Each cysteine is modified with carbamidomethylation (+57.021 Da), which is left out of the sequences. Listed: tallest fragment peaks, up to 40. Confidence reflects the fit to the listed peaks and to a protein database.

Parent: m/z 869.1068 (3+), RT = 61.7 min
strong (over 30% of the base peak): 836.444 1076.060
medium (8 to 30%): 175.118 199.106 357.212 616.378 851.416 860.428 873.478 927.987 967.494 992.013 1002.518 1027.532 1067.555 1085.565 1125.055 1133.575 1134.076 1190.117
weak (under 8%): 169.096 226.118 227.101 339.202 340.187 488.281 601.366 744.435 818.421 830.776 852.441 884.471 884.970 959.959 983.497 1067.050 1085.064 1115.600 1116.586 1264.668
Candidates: {"KLDPAQSAS[+79.9663]RENLLEEQGSIALR": "90%", "KLDPAQS[+79.9663]ASRENLLEEQGSIALR": "10%"}
Too few site-determining ions to place the modification firmly.
Modifications: phosphorylation on S9; Elemental formula: C106H182N33O41P; Calculated monoisotopic mass: 2604.2909 Da; Error: +3.0 ppm; Share of listed intensity explained: 71%; Cleavages seen: 7 of 22; From protein: Spectrin alpha chain, non-erythrocytic 1 (Sptan1, P16546)
Peak labels under the best match:
- 1076.06: y20-H3PO4²⁺
- 836.44: precursor-H3PO4³⁺
- 357.21: b3
- 1134.08: y21-H3PO4²⁺+i
- 1133.58: y21-H3PO4²⁺
- 175.12: y1
- 1002.52: y9
- 873.48: y8
- 927.99: y17-H3PO4²⁺
- 1125.06: y20²⁺
- 1190.12: y22-H3PO4²⁺
- 992.01: y18-H3PO4²⁺
- 616.38: y6
- 1027.53: y19-H3PO4²⁺
- 744.44: y7
- 339.20: b3-H2O
- 1115.60: y10
- 884.97: y16-H3PO4²⁺+i
- 340.19: b3-NH3
- 169.10: internal PA
- 884.47: y16-H3PO4²⁺

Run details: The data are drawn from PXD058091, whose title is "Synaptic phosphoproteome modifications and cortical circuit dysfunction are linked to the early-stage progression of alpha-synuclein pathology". Sample organism: Mus musculus. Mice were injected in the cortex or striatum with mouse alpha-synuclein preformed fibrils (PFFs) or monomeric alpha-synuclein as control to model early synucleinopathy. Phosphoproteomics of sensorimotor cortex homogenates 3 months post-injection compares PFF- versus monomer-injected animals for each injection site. Sample conditions: strain: C57; material: sensorimotor cortex homogenate; treatment: alpha-synuclein preformed fibrils; time: 3 months post-injection; extract: phosphopeptide enrichment (PolyMAC). Proteolytic enzyme: trypsin. Mass spectrometer Orbitrap Fusion Lumos, fragmentation HCD.